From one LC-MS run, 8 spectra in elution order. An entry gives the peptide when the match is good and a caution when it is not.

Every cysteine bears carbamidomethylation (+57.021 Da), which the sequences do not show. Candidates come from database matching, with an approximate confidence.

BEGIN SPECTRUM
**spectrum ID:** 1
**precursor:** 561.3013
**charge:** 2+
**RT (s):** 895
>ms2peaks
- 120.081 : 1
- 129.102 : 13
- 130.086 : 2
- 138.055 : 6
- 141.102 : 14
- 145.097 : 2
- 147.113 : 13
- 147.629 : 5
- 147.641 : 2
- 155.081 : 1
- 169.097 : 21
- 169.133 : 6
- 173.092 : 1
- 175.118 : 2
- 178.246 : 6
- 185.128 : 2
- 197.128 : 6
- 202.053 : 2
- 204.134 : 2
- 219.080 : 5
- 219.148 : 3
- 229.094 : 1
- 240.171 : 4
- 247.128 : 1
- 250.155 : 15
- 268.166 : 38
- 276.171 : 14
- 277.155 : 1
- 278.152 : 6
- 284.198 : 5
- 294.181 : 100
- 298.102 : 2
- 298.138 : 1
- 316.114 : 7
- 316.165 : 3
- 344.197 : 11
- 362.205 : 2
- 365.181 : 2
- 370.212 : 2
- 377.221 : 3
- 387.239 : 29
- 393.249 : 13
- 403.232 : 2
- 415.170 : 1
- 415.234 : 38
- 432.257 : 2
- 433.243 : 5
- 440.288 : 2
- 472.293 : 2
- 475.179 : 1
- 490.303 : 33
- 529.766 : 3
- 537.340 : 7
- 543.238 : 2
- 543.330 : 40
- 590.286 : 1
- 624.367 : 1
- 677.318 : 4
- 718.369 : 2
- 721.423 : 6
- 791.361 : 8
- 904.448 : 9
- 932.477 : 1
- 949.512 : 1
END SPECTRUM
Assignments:
| m/z | ion |
|---|---|
| 147.113 | y1 +K |
| 440.288 | y4 +PPV |
| 537.340 | y5 +P |
| 624.367 | y6 +S |
| 721.423 | y7 +P |
| 949.512 | y9 +NN |
| 173.092 | b2 +TA |
| 129.102 | y1-H2O |
| 130.086 | y1-NH3 |
| 932.477 | y9-NH3 |
| 155.081 | b2-H2O |
| 145.097 | a2 |
Match: TANNPSPPPVK 90%
PTMs: none; Explained intensity: 10%
Another precursor seems to contribute: AM[Oxidation]INSTNAER (2+, m/z 561.77): y1 175.118, b2 219.080, y5 590.286, y6 677.318, y7 791.361, y8 904.448

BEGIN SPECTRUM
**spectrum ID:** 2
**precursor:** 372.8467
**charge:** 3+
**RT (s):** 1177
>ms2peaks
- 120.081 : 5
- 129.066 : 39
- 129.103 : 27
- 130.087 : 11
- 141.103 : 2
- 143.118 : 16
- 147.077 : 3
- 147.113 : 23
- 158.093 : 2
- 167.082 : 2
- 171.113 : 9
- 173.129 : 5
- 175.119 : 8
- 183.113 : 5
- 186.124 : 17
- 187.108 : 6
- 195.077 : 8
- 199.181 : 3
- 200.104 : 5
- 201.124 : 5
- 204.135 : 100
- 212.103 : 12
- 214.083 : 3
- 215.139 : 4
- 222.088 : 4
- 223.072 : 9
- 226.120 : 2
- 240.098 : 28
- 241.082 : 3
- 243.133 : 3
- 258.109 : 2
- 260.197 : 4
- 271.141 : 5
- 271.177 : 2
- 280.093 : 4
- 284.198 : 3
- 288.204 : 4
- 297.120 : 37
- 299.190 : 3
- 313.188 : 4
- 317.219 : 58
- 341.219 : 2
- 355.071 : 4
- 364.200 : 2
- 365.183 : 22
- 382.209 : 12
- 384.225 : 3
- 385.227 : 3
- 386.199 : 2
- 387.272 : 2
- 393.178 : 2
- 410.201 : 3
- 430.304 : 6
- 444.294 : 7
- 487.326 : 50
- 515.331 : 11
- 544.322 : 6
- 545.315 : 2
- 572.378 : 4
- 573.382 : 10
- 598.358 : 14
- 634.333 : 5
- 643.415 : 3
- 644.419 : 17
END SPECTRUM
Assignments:
| m/z | ion |
|---|---|
| 175.119 | y1 +R |
| 634.333 | y5 |
| 386.199 | y6++ +H |
| 158.093 | y1-NH3 |
| 120.081 | Imm-F |
Match: VMDHFTNPR 90%
PTMs: none; Explained intensity: 3%

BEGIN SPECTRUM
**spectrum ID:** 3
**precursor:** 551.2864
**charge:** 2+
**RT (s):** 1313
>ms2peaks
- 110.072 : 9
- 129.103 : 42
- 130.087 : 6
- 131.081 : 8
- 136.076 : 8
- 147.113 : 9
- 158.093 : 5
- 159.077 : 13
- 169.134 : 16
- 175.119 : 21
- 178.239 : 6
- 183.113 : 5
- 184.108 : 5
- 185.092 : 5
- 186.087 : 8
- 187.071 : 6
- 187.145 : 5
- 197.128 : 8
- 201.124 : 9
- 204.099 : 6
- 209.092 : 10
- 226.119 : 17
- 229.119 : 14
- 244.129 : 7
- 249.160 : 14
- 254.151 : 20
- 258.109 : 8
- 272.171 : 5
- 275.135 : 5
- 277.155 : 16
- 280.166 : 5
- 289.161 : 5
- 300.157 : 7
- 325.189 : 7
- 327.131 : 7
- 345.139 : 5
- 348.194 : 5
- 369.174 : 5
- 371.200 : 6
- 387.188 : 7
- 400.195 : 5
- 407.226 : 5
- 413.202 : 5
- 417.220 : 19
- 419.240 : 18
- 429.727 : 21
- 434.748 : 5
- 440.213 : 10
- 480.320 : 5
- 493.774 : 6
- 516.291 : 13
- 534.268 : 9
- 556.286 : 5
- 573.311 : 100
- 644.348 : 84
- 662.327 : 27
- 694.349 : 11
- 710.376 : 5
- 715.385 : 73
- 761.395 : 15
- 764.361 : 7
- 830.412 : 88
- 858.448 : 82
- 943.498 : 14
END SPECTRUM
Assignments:
| m/z | ion |
|---|---|
| 175.119 | y1 +R |
| 289.161 | y2 +N |
| 417.220 | y3 +Q |
| 516.291 | y4 +V |
| 573.311 | y5 +G |
| 644.348 | y6 +A |
| 715.385 | y7 +A |
| 830.412 | y8 +D |
| 943.498 | y9 +L |
| 159.077 | b2 +GT |
| 387.188 | b4 +LD |
| 158.093 | y1-NH3 |
| 400.195 | y3-NH3 |
| 556.286 | y5-NH3 |
| 254.151 | b3-H2O |
| 369.174 | b4-H2O |
| 440.213 | b5-H2O |
| 131.081 | a2 |
| 187.071 | int DA |
| 201.124 | int LD-CO |
| 229.119 | int LD |
| 258.109 | int DAA |
| 300.157 | int LDA |
Match: GTLDAAGVQNR 99%
PTMs: none; Explained intensity: 54%

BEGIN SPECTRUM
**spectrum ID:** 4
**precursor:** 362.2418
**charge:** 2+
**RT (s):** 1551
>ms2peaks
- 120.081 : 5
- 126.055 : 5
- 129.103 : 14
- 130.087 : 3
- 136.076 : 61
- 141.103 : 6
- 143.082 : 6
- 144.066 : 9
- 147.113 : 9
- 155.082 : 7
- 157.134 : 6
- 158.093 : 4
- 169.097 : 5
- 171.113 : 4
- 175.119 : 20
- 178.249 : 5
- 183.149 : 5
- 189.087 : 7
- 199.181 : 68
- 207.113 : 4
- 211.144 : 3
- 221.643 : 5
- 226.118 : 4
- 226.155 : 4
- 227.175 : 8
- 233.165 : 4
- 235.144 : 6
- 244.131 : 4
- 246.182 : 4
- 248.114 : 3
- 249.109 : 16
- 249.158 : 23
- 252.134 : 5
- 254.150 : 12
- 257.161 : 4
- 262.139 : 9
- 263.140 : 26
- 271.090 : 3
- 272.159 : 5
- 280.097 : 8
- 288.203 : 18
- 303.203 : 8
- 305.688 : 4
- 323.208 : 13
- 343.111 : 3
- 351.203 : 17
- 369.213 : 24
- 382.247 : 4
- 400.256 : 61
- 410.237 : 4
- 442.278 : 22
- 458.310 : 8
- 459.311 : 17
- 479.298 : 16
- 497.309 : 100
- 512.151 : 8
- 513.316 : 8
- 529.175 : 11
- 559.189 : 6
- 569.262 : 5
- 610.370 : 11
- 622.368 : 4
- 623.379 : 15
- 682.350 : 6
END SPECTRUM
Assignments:
| m/z | ion |
|---|---|
| 147.113 | y1 +K |
| 246.182 | y2 +V |
| 303.203 | y3 +G |
| 400.256 | y4 +P |
| 497.309 | y5 +P |
| 249.158 | y5++ |
| 227.175 | b2 +LL |
| 129.103 | y1-H2O |
| 130.087 | y1-NH3 |
| 382.247 | y4-H2O |
| 199.181 | a2 |
| 252.134 | int PPG |
| 254.150 | int PGV |
| 351.203 | int PPGV |
Match: LLPPGVK 98%
PTMs: none; Explained intensity: 42%

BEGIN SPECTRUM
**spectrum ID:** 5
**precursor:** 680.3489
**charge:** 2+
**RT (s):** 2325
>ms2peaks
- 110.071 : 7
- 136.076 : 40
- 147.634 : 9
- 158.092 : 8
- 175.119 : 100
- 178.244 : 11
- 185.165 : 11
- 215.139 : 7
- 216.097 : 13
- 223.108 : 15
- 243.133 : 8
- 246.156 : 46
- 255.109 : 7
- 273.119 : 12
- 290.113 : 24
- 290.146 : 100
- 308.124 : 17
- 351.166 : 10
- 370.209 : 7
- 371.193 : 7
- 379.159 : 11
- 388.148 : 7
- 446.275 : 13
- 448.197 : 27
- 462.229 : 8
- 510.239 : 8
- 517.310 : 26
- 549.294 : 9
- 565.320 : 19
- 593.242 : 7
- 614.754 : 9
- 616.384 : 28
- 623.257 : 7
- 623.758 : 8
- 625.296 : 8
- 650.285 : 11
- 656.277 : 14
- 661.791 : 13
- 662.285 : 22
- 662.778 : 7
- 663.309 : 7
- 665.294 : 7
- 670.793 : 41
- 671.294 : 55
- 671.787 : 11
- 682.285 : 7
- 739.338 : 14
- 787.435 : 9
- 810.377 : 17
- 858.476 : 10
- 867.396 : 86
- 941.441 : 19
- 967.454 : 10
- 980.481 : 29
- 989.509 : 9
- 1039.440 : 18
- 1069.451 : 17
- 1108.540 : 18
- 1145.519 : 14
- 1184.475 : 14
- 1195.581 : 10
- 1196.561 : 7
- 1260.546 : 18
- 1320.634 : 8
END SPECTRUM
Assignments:
| m/z | ion |
|---|---|
| 787.435 | y8 |
| 858.476 | y9 +A |
| 989.509 | y10 +M |
| 243.133 | b2 +LE |
| 371.193 | b3 +Q |
| 1195.581 | b12-H2O |
| 1196.561 | b12-NH3 |
| 215.139 | a2 |
Match: LEQMAGQAAALEK 90%
PTMs: none; Explained intensity: 6%
Another precursor seems to contribute: YSGALGANYTDAR (2+, m/z 679.82): y1 175.119, y2 246.156, b3 308.124, b4 379.159, y4 462.229, y5 625.296, y6 739.338, y7 810.377, y8 867.396, y9 980.481, y11 1108.540

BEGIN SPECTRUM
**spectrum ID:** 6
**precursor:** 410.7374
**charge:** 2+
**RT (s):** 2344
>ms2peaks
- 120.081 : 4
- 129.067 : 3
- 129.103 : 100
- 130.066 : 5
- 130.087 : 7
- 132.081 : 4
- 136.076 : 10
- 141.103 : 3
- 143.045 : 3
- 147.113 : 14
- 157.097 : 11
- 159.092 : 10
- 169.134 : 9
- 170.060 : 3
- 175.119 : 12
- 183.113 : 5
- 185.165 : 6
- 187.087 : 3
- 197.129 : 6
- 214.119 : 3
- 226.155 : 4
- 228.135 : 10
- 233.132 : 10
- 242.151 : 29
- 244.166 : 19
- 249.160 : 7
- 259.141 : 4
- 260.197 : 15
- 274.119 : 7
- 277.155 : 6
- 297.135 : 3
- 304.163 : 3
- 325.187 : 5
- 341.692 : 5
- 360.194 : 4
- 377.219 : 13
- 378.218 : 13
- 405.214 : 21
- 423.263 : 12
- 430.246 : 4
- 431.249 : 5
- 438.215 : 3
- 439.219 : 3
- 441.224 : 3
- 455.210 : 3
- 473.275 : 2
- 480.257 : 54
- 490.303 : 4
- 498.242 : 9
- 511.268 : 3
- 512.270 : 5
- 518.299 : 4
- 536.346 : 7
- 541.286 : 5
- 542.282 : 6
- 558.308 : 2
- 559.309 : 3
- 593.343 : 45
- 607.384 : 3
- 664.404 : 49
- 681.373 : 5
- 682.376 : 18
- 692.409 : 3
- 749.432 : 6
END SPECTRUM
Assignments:
| m/z | ion |
|---|---|
| 175.119 | y1 +R |
| 480.257 | y4 +GFT |
| 593.343 | y5 +I |
| 692.409 | y6 +V |
| 749.432 | y7 +G |
| 129.067 | b2 +AG |
| 228.135 | b3 +V |
| 259.141 | y2-NH3 |
| 120.081 | Imm-F |
Match: AGVIGFTR 99%
PTMs: none; Explained intensity: 21%
Another precursor seems to contribute: GVGALYIK (2+, m/z 410.75): y1 147.113, b2 157.097, b3 214.119, y2 260.197, y3 423.263, y4 536.346, y5 607.384, y6 664.404

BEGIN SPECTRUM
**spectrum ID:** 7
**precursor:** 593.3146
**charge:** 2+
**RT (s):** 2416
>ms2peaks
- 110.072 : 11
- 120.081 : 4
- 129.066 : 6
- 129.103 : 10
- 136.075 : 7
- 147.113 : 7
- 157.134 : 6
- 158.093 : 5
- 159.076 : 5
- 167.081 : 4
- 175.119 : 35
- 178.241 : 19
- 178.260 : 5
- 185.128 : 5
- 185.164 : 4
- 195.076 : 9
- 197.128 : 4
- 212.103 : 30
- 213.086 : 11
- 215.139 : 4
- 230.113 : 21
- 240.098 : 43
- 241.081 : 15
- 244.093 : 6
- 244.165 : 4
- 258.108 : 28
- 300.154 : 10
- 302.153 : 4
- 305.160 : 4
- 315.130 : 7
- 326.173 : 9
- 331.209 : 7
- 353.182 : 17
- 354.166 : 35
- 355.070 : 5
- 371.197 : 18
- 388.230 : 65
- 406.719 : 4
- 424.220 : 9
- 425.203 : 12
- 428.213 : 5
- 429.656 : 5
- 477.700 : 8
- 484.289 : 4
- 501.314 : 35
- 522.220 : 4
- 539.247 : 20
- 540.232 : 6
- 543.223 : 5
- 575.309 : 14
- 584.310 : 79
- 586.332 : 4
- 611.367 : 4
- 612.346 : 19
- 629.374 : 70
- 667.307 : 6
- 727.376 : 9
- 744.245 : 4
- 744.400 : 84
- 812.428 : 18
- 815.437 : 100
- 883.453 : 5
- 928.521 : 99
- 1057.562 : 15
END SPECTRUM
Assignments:
| m/z | ion |
|---|---|
| 175.119 | y1 +R |
| 331.209 | y3 +GV |
| 388.230 | y4 +G |
| 501.314 | y5 +I |
| 629.374 | y6 +Q |
| 744.400 | y7 +D |
| 815.437 | y8 +A |
| 928.521 | y9 +L |
| 1057.562 | y10 +E |
| 258.108 | b2 +QE |
| 371.197 | b3 +L |
| 158.093 | y1-NH3 |
| 484.289 | y5-NH3 |
| 612.346 | y6-NH3 |
| 727.376 | y7-NH3 |
| 240.098 | b2-H2O |
| 241.081 | b2-NH3 |
| 353.182 | b3-H2O |
| 354.166 | b3-NH3 |
| 424.220 | b4-H2O |
| 425.203 | b4-NH3 |
| 539.247 | b5-H2O |
| 540.232 | b5-NH3 |
| 667.307 | b6-H2O |
| 230.113 | a2 |
| 584.310 | precursor-H2O++ |
| 157.134 | int LA-CO |
| 185.128 | int LA |
| 244.093 | int DQ |
| 300.154 | int LAD |
| 315.130 | int ADQ |
| 428.213 | int LADQ |
Match: QELADQIGGVR 99%
PTMs: none; Explained intensity: 79%

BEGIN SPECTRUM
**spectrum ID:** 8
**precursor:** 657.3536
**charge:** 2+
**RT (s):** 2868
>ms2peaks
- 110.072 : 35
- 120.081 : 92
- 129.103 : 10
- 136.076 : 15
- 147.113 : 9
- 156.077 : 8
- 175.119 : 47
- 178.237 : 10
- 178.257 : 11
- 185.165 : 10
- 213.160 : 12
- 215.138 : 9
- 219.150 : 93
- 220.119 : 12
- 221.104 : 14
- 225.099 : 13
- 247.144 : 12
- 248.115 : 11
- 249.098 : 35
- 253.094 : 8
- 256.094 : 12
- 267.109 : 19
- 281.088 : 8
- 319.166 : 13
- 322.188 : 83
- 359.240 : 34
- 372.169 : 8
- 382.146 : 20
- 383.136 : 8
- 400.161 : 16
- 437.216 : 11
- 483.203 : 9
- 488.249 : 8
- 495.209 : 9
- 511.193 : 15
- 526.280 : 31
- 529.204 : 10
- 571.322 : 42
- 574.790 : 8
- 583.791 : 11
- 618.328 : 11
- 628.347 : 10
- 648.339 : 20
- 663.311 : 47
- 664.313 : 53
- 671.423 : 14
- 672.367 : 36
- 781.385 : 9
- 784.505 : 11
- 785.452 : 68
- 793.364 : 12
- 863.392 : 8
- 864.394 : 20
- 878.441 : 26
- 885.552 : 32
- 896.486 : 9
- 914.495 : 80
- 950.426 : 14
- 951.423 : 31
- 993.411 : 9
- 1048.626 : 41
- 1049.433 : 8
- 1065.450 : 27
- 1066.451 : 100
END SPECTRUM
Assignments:
| m/z | ion |
|---|---|
| 147.113 | y1 +K |
| 319.166 | y3 +DG |
| 885.552 | y8 |
| 129.103 | y1-H2O |
| 225.099 | b2-H2O |
| 648.339 | precursor-H2O++ |
Match: NQGEVQIIIDGK 40%
Another precursor seems to contribute: FVDSAEPEDFR (2+, m/z 656.30): y1 175.119, b2 247.144, y2 322.188, y3 437.216, y5 663.311, y7 863.392, y8 950.426, y9 1065.450

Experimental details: Species: Moorella thermoacetica ATCC 39073. Experimental condition: strain: ATCC 39073. Enzymatic digestion was performed using trypsin. MS2 spectra: HCD, acquired on Orbitrap Fusion Lumos.